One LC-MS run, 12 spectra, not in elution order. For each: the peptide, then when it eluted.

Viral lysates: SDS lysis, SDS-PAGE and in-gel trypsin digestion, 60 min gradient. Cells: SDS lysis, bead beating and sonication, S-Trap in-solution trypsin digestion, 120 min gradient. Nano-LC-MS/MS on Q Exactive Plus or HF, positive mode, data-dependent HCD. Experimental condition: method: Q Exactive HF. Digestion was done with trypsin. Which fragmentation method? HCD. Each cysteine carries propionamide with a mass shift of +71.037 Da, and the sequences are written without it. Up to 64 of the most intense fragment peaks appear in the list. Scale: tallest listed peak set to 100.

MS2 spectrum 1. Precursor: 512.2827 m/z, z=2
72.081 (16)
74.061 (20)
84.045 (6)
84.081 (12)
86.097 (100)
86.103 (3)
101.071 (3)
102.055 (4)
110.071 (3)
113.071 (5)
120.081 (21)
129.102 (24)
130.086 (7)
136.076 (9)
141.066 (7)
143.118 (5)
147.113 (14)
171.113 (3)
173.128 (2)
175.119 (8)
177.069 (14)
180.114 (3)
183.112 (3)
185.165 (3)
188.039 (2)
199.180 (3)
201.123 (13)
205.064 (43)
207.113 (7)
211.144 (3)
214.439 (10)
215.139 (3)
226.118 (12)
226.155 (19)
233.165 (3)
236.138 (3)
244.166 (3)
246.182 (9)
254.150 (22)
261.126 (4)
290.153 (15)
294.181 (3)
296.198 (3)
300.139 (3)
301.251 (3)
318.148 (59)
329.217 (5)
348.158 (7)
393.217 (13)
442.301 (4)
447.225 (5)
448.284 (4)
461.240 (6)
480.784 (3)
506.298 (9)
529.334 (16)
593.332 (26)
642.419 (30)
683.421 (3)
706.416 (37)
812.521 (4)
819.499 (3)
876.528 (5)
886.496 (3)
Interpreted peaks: 147.113 is y1 +K | 246.182 is y2 +V | 393.217 is y3 +M(ox) | 506.298 is y4 +I | 593.332 is y5 +S | 706.416 is y6 +L | 819.499 is y7 +I | 876.528 is y8 +G | 205.064 is b2 +M(ox)G | 318.148 is b3 +I | 129.102 is y1-H2O | 130.086 is y1-NH3 | 329.217 is y3-CH4SO | 442.301 is y4-CH4SO | 529.334 is y5-CH4SO | 642.419 is y6-CH4SO | 812.521 is y8-CH4SO | 141.066 is b2-CH4SO | 254.150 is b3-CH4SO | 300.139 is b3-H2O | 177.069 is a2 | 290.153 is a3 | 143.118 is GI-CO internal | 171.113 is GI internal | 173.128 is LS-CO internal | 183.112 is LS-H2O internal | 201.123 is LS internal | 261.126 is IM(ox) internal | 348.158 is SIM(ox) internal | 447.225 is SIM(ox)V internal | 461.240 is LSIM(ox) internal | 72.081 is Imm-V | 84.081 is Imm-K-NH3 | 86.097 is Imm-L/I
Assignment: M(ox)GILSIM(ox)VK
Confidence: 99%
Recorded at 73.3 min

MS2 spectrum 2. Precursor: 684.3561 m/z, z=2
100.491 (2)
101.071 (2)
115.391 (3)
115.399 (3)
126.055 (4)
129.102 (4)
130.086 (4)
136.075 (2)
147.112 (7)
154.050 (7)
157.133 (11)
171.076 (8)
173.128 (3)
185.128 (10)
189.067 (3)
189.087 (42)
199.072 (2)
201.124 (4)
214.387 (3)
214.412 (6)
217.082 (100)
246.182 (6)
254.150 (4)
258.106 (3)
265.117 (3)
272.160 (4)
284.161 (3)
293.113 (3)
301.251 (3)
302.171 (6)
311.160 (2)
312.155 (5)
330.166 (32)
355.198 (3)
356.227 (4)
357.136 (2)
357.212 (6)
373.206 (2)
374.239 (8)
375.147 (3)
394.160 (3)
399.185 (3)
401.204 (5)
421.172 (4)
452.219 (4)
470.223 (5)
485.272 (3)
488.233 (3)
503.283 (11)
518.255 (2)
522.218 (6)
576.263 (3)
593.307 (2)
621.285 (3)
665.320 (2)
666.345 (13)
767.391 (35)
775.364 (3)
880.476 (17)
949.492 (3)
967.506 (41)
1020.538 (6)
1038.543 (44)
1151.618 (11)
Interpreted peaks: 147.112 is y1 +K | 246.182 is y2 +V | 374.239 is y3 +Q | 503.283 is y4 +E | 666.345 is y5 +Y | 767.391 is y6 +T | 880.476 is y7 +L | 967.506 is y8 +S | 1038.543 is y9 +A | 1151.618 is y10 +I | 217.082 is b2 +SE | 330.166 is b3 +I | 401.204 is b4 +A | 488.233 is b5 +S | 129.102 is y1-H2O | 130.086 is y1-NH3 | 356.227 is y3-H2O | 357.212 is y3-NH3 | 485.272 is y4-H2O | 949.492 is y8-H2O | 1020.538 is y9-H2O | 199.072 is b2-H2O | 312.155 is b3-H2O | 470.223 is b5-H2O | 189.087 is a2 | 302.171 is a3 | 373.206 is a4 | 157.133 is IA-CO internal | 173.128 is SL-CO internal | 185.128 is IA internal | 201.124 is SL internal | 254.150 is IAS-H2O internal | 258.106 is EQ internal | 265.117 is TY internal | 272.160 is IAS internal | 293.113 is YE internal | 394.160 is TYE internal | 421.172 is YEQ internal | 522.218 is TYEQ internal | 101.071 is Imm-Q | 136.075 is Imm-Y
Assignment: SEIASLTYEQVK
Confidence: 99%
Recorded at 65.7 min

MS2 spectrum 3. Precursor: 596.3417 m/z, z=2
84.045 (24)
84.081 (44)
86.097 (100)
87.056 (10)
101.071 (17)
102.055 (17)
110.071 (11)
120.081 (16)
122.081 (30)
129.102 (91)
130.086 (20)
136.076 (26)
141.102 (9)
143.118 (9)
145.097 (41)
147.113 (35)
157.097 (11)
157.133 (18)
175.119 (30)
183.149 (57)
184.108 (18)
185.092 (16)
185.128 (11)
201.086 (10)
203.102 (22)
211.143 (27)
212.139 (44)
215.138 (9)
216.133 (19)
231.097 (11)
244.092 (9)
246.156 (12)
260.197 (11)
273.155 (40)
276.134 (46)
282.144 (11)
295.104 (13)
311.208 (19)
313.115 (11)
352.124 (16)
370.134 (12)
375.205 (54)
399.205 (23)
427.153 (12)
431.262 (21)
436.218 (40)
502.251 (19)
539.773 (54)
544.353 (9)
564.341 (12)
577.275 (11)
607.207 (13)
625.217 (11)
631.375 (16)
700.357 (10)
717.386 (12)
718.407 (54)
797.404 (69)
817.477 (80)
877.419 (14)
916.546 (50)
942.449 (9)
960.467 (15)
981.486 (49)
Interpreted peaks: 147.113 is y1 +K | 260.197 is y2 +L | 431.262 is y4 +GN | 631.375 is y6 +SI | 718.407 is y7 +S | 817.477 is y8 +V | 916.546 is y9 +V | 276.134 is b2 +M(ox)K | 375.205 is b3 +V | 129.102 is y1-H2O | 130.086 is y1-NH3 | 212.139 is b2-CH4SO | 311.208 is b3-CH4SO | 564.341 is p-CH4SO++ | 84.081 is Imm-K-NH3 | 86.097 is Imm-L/I | 87.056 is Imm-N
Assignment: M(ox)KVVSSIGNLK
Confidence: 99%
Recorded at 32.7 min

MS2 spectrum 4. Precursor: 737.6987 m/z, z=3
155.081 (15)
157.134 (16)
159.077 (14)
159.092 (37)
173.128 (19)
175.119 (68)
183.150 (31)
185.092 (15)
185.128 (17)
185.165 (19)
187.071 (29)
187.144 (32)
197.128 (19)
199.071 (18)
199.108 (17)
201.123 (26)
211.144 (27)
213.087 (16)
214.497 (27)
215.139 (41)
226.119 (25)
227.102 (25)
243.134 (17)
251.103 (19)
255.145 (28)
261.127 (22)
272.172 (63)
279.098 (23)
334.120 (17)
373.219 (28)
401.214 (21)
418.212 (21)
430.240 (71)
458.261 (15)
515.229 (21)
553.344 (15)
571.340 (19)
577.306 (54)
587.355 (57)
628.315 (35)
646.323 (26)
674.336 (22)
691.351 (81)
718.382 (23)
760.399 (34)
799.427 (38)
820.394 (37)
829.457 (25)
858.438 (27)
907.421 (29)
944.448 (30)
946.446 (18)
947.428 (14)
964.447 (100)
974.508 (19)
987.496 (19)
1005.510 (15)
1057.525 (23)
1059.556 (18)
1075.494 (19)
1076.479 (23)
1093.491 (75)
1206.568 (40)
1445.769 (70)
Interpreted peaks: 175.119 is y1 +R | 272.172 is y2 +P | 373.219 is y3 +T | 430.240 is y4 +G | 577.306 is y5 +F | 691.351 is y6 +N | 820.394 is y7 +E | 907.421 is y8 +S | 964.447 is y9 +G | 1093.491 is y10 +E | 1206.568 is y11 +L | 458.261 is b4 | 571.340 is b5 +I | 718.382 is b6 +M(ox) | 1005.510 is b8 +WT | 255.145 is y2-NH3 | 946.446 is y9-H2O | 947.428 is y9-NH3 | 1075.494 is y10-H2O | 226.119 is b2-H2O | 227.102 is b2-NH3 | 987.496 is b8-H2O | 159.077 is GT internal | 187.071 is EG internal | 187.144 is TI-CO internal | 197.128 is TI-H2O internal | 199.108 is TP internal | 215.139 is TI internal | 243.134 is LE internal | 261.127 is IM(ox) internal | 334.120 is M(ox)W internal | 159.092 is Imm-W
Assignment: DKTIIM(ox)WTLEGSENFGTPR
Confidence: 99%
Recorded at 119.1 min

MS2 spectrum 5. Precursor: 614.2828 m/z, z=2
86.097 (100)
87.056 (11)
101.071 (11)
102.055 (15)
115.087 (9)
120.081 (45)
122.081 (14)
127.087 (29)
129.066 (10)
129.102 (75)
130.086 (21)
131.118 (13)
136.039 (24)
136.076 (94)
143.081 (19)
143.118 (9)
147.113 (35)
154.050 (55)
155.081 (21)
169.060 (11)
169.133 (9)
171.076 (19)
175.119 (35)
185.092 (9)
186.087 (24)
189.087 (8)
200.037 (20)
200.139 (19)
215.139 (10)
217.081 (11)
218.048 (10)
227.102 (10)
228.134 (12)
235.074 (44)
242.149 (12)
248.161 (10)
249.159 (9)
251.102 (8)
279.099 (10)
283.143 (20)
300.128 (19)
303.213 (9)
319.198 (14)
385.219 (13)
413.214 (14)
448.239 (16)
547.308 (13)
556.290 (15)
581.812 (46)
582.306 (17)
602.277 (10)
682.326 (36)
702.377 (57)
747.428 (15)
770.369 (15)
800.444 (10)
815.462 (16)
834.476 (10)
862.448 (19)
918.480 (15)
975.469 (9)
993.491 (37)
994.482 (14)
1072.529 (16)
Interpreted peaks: 147.113 is y1 +K | 248.161 is y2 +T | 319.198 is y3 +A | 448.239 is y4 +E | 547.308 is y5 +V | 747.428 is y7 +TV | 862.448 is y8 +D | 993.491 is y9 +M | 235.074 is b2 +SM(ox) | 129.102 is y1-H2O | 130.086 is y1-NH3 | 171.076 is b2-CH4SO | 102.055 is Imm-E
Assignment: SM(ox)MDTVVEATK
Confidence: 99%
Recorded at 38.8 min

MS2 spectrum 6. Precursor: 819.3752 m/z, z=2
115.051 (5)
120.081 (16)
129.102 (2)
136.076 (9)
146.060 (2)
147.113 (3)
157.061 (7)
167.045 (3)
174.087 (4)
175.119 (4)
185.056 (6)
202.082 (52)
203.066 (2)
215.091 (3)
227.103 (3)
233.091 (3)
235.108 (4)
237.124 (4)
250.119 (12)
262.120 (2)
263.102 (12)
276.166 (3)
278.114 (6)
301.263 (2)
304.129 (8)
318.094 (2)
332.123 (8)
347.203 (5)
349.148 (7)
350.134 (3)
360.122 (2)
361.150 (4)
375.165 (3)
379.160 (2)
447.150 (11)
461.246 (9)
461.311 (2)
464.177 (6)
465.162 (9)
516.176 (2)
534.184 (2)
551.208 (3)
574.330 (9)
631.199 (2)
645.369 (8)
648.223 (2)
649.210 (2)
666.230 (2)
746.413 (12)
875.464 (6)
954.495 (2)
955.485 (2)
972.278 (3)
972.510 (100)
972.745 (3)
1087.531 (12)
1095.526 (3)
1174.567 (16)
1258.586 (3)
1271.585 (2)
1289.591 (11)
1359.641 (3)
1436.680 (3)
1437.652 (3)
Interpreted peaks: 175.119 is y1 +R | 276.166 is y2 +T | 347.203 is y3 +A | 461.246 is y4 +N | 574.330 is y5 +L | 645.369 is y6 +A | 746.413 is y7 +T | 875.464 is y8 +E | 972.510 is y9 +P | 1087.531 is y10 +D | 1174.567 is y11 +S | 1289.591 is y12 +D | 202.082 is b2 +SN | 349.148 is b3 +F | 464.177 is b4 +D | 551.208 is b5 +S | 666.230 is b6 +D | 954.495 is y9-H2O | 955.485 is y9-NH3 | 1271.585 is y12-H2O | 185.056 is b2-NH3 | 332.123 is b3-NH3 | 447.150 is b4-NH3 | 534.184 is b5-NH3 | 648.223 is b6-H2O | 649.210 is b6-NH3 | 174.087 is a2 | 203.066 is DS internal | 227.103 is PE internal | 235.108 is FD-CO internal | 262.120 is NF internal | 263.102 is FD internal | 318.094 is DSD internal | 350.134 is FDS internal | 465.162 is FDSD internal | 120.081 is Imm-F
Assignment: SNFDSDPETALNATR
Confidence: 99%
Recorded at 63.4 min

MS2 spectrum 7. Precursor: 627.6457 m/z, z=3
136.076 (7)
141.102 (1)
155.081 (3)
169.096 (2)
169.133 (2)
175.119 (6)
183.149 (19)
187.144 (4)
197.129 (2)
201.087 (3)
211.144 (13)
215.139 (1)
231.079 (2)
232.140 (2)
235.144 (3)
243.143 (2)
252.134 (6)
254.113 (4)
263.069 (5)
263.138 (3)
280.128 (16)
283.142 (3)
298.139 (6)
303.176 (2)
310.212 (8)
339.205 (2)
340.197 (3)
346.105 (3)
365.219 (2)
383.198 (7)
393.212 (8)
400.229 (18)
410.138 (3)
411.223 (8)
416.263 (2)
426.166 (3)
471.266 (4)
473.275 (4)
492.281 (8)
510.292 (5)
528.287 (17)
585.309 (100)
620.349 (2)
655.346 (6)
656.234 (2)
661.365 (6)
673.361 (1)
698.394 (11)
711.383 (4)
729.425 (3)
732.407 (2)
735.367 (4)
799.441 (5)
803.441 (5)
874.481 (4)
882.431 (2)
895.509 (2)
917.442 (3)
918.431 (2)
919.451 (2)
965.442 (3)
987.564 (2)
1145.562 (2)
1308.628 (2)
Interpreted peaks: 175.119 is y1 +R | 232.140 is y2 +G | 303.176 is y3 +A | 400.229 is y4 +P | 471.266 is y5 +A | 528.287 is y6 +G | 585.309 is y7 +G | 698.394 is y8 +I | 799.441 is y9 +T | 201.087 is b2 +(ac)-GT | 298.139 is b3 +P | 411.223 is b4 +I | 510.292 is b5 +V | 673.361 is b6 +Y | 280.128 is b3-H2O | 393.212 is b4-H2O | 492.281 is b5-H2O | 655.346 is b6-H2O | 917.442 is b8-H2O | 141.102 is AP-CO internal | 169.096 is AP internal | 183.149 is PI-CO internal | 187.144 is TI-CO internal | 197.129 is TI-H2O internal | 211.144 is PI internal | 215.139 is TI internal | 235.144 is VY-CO internal | 263.069 is DM(ox) internal | 263.138 is VY internal | 310.212 is PIV internal | 410.138 is FDM(ox) internal | 426.166 is YFD internal | 473.275 is PIVY internal | 735.367 is PIVYFD internal | 136.076 is Imm-Y
Assignment: (ac)-GTPIVYFDM(ox)TIGGAPAGR
Confidence: 99%
Recorded at 132.4 min

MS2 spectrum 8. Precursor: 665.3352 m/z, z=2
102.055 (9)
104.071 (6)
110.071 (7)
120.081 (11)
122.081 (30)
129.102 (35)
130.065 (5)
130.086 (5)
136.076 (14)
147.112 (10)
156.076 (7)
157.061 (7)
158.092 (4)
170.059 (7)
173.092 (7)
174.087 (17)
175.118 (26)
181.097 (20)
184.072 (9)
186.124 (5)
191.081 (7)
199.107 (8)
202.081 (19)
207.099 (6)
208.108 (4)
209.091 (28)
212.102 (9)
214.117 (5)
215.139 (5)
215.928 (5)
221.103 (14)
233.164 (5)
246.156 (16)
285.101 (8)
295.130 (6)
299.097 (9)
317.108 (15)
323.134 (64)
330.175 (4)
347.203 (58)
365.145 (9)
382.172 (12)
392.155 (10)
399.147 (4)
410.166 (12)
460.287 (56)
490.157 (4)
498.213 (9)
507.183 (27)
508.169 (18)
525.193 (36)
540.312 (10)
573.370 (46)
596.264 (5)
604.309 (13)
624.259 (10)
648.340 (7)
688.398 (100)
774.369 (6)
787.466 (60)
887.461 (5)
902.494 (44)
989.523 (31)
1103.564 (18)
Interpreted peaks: 175.118 is y1 +R | 246.156 is y2 +A | 347.203 is y3 +T | 460.287 is y4 +I | 573.370 is y5 +I | 688.398 is y6 +D | 787.466 is y7 +V | 902.494 is y8 +D | 989.523 is y9 +S | 1103.564 is y10 +N | 158.092 is y1-NH3 | 330.175 is y3-NH3 | 209.091 is b2-H2O | 323.134 is b3-H2O | 410.166 is b4-H2O | 525.193 is b5-H2O | 624.259 is b6-H2O | 102.055 is a1 | 199.107 is a2 | 173.092 is TA internal | 174.087 is NS-CO internal | 184.072 is NS-H2O internal | 202.081 is NS internal | 212.102 is PN internal | 215.139 is IT internal | 299.097 is NSD-H2O internal | 317.108 is NSD internal
Assignment: EPNSDVDIITAR
Confidence: 99%
Recorded at 55.8 min

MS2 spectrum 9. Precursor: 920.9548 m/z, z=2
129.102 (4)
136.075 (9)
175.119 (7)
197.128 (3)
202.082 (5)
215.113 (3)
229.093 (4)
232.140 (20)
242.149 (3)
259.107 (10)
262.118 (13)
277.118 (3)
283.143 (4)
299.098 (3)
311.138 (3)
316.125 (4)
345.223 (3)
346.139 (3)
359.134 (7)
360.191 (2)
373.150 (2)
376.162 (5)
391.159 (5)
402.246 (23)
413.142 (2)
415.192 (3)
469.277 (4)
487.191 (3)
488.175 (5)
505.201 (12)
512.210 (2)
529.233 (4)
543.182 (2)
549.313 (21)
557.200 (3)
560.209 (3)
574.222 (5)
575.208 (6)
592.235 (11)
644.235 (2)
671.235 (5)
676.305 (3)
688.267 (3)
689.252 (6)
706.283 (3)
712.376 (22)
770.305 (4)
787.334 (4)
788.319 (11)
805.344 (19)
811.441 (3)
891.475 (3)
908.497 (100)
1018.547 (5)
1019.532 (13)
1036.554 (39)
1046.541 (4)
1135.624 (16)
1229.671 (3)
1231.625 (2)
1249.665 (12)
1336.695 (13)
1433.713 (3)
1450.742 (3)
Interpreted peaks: 175.119 is y1 +R | 232.140 is y2 +G | 345.223 is y3 +I | 402.246 is y4 +G | 549.313 is y5 +F | 712.376 is y6 +Y | 811.441 is y7 +V | 908.497 is y8 +P | 1036.554 is y9 +Q | 1135.624 is y10 +V | 1249.665 is y11 +N | 1336.695 is y12 +S | 1450.742 is y13 +N | 277.118 is b2 +(ac)-SF | 391.159 is b3 +N | 505.201 is b4 +N | 592.235 is b5 +S | 706.283 is b6 +N | 805.344 is b7 +V | 215.113 is y2-NH3 | 891.475 is y8-NH3 | 1019.532 is y9-NH3 | 1433.713 is y13-NH3 | 259.107 is b2-H2O | 373.150 is b3-H2O | 487.191 is b4-H2O | 488.175 is b4-NH3 | 574.222 is b5-H2O | 575.208 is b5-NH3 | 688.267 is b6-H2O | 689.252 is b6-NH3 | 787.334 is b7-H2O | 788.319 is b7-NH3 | 197.128 is PV internal | 202.082 is NS internal | 229.093 is NN internal | 262.118 is FN internal | 283.143 is YF-CO internal | 311.138 is YF internal | 316.125 is NNS internal | 360.191 is PVY internal | 376.162 is FNN internal | 415.192 is NSNV internal | 136.075 is Imm-Y
Assignment: (ac)-SFNNSNVQPVYFGIGR
Confidence: 99%
Recorded at 117.7 min

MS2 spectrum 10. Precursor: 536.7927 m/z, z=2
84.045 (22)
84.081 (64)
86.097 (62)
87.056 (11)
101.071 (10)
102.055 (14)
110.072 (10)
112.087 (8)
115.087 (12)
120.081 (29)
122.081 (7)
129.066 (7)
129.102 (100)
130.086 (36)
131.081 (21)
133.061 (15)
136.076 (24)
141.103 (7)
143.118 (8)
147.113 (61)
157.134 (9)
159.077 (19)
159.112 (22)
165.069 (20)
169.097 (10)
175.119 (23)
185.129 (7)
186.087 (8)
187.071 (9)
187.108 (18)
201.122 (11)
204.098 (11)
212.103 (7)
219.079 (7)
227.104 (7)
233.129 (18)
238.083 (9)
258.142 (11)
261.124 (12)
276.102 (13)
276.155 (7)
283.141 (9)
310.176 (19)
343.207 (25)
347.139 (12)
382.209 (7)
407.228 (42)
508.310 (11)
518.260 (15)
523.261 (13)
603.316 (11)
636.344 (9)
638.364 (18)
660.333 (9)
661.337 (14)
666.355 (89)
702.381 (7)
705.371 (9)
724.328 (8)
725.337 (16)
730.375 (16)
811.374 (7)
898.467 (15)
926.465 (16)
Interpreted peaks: 147.113 is y1 +K | 310.176 is y2 +Y | 407.228 is y3 +P | 730.375 is y6 +PPE | 187.108 is b2 +SV | 343.207 is b3 +R | 666.355 is b6 +PPE | 382.209 is b7++ +P | 926.465 is b8 +Y | 129.102 is y1-H2O | 130.086 is y1-NH3 | 518.260 is y4-H2O | 169.097 is b2-H2O | 159.112 is a2 | 638.364 is a6 | 84.045 is Imm-E-H2O | 84.081 is Imm-K-NH3 | 102.055 is Imm-E | 112.087 is Imm-R-NH3 | 136.076 is Imm-Y
Assignment: SVRPPEPYK
Confidence: 99%
Recorded at 22.7 min

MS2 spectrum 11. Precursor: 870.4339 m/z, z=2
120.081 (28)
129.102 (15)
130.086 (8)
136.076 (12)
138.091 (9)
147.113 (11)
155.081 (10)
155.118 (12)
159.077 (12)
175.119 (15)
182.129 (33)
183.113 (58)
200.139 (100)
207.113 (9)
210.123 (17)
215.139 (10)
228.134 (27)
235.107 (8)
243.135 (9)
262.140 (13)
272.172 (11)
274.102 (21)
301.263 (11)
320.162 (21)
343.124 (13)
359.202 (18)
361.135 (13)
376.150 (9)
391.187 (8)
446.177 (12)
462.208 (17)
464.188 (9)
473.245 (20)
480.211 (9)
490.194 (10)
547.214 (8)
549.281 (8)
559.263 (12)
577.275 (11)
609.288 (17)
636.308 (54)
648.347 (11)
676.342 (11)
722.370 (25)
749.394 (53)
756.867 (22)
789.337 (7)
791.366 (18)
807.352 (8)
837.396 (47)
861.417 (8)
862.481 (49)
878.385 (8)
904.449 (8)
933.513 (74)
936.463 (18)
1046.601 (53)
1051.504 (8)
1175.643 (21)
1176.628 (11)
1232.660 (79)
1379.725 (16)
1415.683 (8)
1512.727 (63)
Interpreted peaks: 175.119 is y1 +R | 272.172 is y2 +P | 359.202 is y3 +S | 473.245 is y4 +N | 636.308 is y5 +Y | 749.394 is y6 +L | 862.481 is y7 +L | 933.513 is y8 +A | 1046.601 is y9 +L | 1175.643 is y10 +E | 1232.660 is y11 +G | 1379.725 is y12 +F | 159.077 is b2 +TG | 274.102 is b3 +D | 361.135 is b4 +S | 807.352 is b8 | 878.385 is b9 +A | 343.124 is b4-H2O | 490.194 is b5-H2O | 547.214 is b6-H2O | 789.337 is b8-H2O | 861.417 is p-H2O++ | 207.113 is SF-CO internal | 215.139 is EL-CO internal | 235.107 is SF internal | 243.135 is EL internal | 120.081 is Imm-F | 136.076 is Imm-Y
Assignment: TGDSFGELALLYNSPR
Confidence: 99%
Recorded at 124.3 min

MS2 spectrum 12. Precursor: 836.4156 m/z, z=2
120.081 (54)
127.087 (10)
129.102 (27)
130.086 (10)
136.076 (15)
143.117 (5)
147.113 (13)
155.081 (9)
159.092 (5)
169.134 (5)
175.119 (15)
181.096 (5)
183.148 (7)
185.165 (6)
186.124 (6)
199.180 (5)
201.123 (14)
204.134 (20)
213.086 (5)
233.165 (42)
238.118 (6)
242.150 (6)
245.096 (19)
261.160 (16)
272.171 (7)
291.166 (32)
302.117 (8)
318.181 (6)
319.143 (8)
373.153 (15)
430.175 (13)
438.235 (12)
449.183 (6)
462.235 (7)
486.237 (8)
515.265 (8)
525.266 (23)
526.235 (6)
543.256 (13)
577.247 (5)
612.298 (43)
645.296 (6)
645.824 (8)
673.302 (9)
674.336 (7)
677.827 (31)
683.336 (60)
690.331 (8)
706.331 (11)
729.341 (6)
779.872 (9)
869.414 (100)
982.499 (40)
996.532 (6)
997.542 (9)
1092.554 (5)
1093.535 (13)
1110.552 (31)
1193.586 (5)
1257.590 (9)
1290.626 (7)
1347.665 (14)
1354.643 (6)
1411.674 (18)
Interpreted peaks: 147.113 is y1 +K | 204.134 is y2 +G | 291.166 is y3 +S | 438.235 is y4 +F | 525.266 is y5 +S | 612.298 is y6 +S | 683.336 is y7 +A | 869.414 is y8 +W | 982.499 is y9 +L | 1110.552 is y10 +Q | 1257.590 is y11 +M(ox) | 1354.643 is y12 +P | 677.827 is y12++ | 1411.674 is y13 +G | 706.331 is y13++ | 779.872 is y14++ +F | 261.160 is b2 +IF | 318.181 is b3 +G | 690.331 is b6 +PM(ox)Q | 129.102 is y1-H2O | 130.086 is y1-NH3 | 186.124 is y2-H2O | 1092.554 is y10-H2O | 1093.535 is y10-NH3 | 1193.586 is y11-CH4SO | 645.824 is y12-CH4SO++ | 1347.665 is y13-CH4SO | 674.336 is y13-CH4SO++ | 673.302 is b6-NH3 | 996.532 is b9-CH4SO | 233.165 is a2 | 127.087 is GP-CO internal | 155.081 is GP internal | 242.150 is QL internal | 245.096 is PM(ox) internal | 302.117 is GPM(ox) internal | 373.153 is PM(ox)Q internal | 430.175 is GPM(ox)Q internal | 449.183 is FGPM(ox) internal | 486.237 is PM(ox)QL internal | 120.081 is Imm-F | 159.092 is Imm-W
Assignment: IFGPM(ox)QLWASSFSGK
Confidence: 99%
Recorded at 127.2 min